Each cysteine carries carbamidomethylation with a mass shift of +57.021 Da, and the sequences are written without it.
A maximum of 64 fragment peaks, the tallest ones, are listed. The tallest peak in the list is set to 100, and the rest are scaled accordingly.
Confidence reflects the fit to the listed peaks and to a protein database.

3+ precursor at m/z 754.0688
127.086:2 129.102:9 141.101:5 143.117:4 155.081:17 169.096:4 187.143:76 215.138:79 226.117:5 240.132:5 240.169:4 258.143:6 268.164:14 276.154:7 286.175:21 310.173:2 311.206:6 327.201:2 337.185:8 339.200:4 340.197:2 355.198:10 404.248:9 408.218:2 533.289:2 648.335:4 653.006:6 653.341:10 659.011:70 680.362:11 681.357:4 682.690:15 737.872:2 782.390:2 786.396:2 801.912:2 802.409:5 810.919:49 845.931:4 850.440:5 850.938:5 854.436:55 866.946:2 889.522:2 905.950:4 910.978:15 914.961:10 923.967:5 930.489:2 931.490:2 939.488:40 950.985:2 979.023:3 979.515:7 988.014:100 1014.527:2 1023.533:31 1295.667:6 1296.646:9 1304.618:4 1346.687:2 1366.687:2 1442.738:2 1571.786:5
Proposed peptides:
* TLAPGLSPARPLFGSDFEKEK [0.99]
Modified residues: none | Precursor error: -2.4 ppm | Explained intensity: 83% | Protein match: Interferon regulatory factor 2-binding protein 1 (IRF2BP1, Q8IU81) | Protein positions: 180-200 | Protein's organism: Homo sapiens | Neutral mass: 2259.185 Da | Residues whose order the peaks leave open: T1-L2, P8-R10, P11-D16, E20-K21
Fragment annotation:
127.086 2 internal-PG-CO
129.102 9 y1-H2O
141.101 5 internal-AP-CO
143.117 4 ?
155.081 17 internal-PG
169.096 4 internal-AP
187.143 76 a2
215.138 79 b2
226.117 5 internal-APG
240.132 5 ?
240.169 4 ?
258.143 6 y2-H2O
268.164 14 b3-H2O
276.154 7 y2
286.175 21 b3
310.173 2 ?
311.206 6 ?
327.201 2 ?
337.185 8 ?
339.200 4 internal-LAPG
340.197 2 ?
355.198 10 internal-PGLS
404.248 9 y3
408.218 2 ?
533.289 2 y4
648.335 4 ?
653.006 6 ?
653.341 10 ?
659.011 70 y18 3+
680.362 11 y5
681.357 4 ?
682.690 15 y19 3+
737.872 2 ?
782.390 2 ?
786.396 2 ?
801.912 2 y14-H2O 2+
802.409 5 y14-NH3 2+
810.919 49 y14 2+
845.931 4 ?
850.440 5 ?
850.938 5 ?
854.436 55 y15 2+
866.946 2 ?
889.522 2 ?
905.950 4 ?
910.978 15 y16 2+
914.961 10 ?
923.967 5 ?
930.489 2 y17-H2O 2+
931.490 2 ?
939.488 40 y17 2+
950.985 2 ?
979.023 3 ?
979.515 7 ?
988.014 100 y18 2+
1014.527 2 y19-H2O 2+
1023.533 31 y19 2+
1295.667 6 ?
1296.646 9 y11
1304.618 4 ?
1346.687 2 ?
1366.687 2 ?
1442.738 2 ?
1571.786 5 ?

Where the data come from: Source organism: Homo sapiens. The fragmentation method was HCD.